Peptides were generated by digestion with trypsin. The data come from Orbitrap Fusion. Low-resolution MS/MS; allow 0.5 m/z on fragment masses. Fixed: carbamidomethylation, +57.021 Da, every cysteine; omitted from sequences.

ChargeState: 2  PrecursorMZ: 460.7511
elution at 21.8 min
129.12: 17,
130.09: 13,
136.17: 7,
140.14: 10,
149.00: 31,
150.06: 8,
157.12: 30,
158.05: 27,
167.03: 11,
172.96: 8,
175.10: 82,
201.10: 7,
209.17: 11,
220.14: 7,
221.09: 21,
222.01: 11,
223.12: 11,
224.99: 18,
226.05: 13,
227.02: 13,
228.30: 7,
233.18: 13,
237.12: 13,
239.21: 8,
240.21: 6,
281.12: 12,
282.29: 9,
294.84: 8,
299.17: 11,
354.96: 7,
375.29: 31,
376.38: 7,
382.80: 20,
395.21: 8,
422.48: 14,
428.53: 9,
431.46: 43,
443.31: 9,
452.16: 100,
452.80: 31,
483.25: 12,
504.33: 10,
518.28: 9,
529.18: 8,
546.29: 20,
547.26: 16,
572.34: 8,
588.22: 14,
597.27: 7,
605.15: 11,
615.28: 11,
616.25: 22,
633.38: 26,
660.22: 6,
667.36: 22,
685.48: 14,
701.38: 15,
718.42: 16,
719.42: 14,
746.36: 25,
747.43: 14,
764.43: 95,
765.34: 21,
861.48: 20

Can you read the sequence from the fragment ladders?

Charge 2+ and m/z 460.7511 put the neutral mass of the precursor at 919.488 Da.

y ladder, starting at 19.018 for water plus a proton, read from the C-terminus:
y1 175.10: +156.08 = R
y3 375.29: +200.19 = a gap (could be A + E, or L/I + S, or T + V, in either order)
y4 504.33: +129.04 = E
y5 667.36: +163.03 = Y
y6 764.43: +97.07 = P
Delta (MH+ - last y): 156.06 = R

b ions: N-terminus first, starting mass one proton (1.007):
b(n) 546.29: +545.28 = a stretch of undetermined residues
b(n) 633.38: +87.09 = S
b(n) 746.36: +112.98 = L/I
Subtracting water and the last b ion from MH+: 156.12 = R

Peptide matched to the spectrum: RPYESLR, computed mass 919.488 Da. Telling L from I takes more than these masses.

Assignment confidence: very high, 99%
Interpreted peaks:
| m/z | ion |
|---|---|
| 175.10 | y1 |
| 375.29 | y3 |
| 504.33 | y4 |
| 667.36 | y5 |
| 764.43 | y6 |
| 382.80 | y6^2+ |
| 546.29 | b4 |
| 633.38 | b5 |
| 746.36 | b6 |
| 157.12 | y1-H2O |
| 237.12 | b2-NH3 |
| 615.28 | b5-H2O |
| 616.25 | b5-NH3 |
| 129.12 | a1 |
| 718.42 | a6 |
| 452.16 | prec-H2O^2+ |
| 136.17 | Imm-Y |
| 376.38 | y3 isotope |
| 765.34 | y6 isotope |